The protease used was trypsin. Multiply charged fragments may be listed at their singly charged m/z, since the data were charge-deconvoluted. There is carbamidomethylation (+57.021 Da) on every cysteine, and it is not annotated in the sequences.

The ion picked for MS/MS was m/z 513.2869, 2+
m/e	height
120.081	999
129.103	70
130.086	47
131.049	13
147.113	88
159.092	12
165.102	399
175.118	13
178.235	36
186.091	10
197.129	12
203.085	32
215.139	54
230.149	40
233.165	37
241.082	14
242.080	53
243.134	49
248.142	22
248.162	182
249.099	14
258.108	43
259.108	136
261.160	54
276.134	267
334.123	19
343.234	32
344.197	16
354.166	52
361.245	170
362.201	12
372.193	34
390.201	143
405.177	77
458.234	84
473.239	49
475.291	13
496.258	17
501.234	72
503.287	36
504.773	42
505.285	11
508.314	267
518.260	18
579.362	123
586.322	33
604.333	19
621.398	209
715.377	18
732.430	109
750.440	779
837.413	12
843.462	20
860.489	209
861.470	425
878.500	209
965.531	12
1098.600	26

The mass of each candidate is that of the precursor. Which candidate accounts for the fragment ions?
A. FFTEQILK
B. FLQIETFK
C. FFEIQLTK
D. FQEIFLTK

Option D. Per candidate, the matched b and y ions number 2 for A, 3 for B, 4 for C and 10 for D.

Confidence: very high
Marked peaks: 120.081: imm F, 129.103: y1-H2O, 130.086: y1-NH3, 147.113: y1, 197.129: internal LT-H2O, 215.139: internal LT, 230.149: y2-H2O, 233.165: internal IF-CO, 243.134: internal EI, 248.142: a2, 248.162: y2, 258.108: internal QE, 259.108: b2-NH3, 261.160: internal IF, 276.134: b2, 343.234: y3-H2O, 361.245: y3, 372.193: internal EIF-H2O, 390.201: internal EIF, 405.177: b3, 475.291: internal IFLT, 501.234: b4-NH3, 503.287: internal EIFL, 504.773: precursor-NH3^2, 508.314: y4, 518.260: b4, 621.398: y5, 732.430: y6-H2O, 750.440: y6, 860.489: y7-H2O, 861.470: y7-NH3, 878.500: y7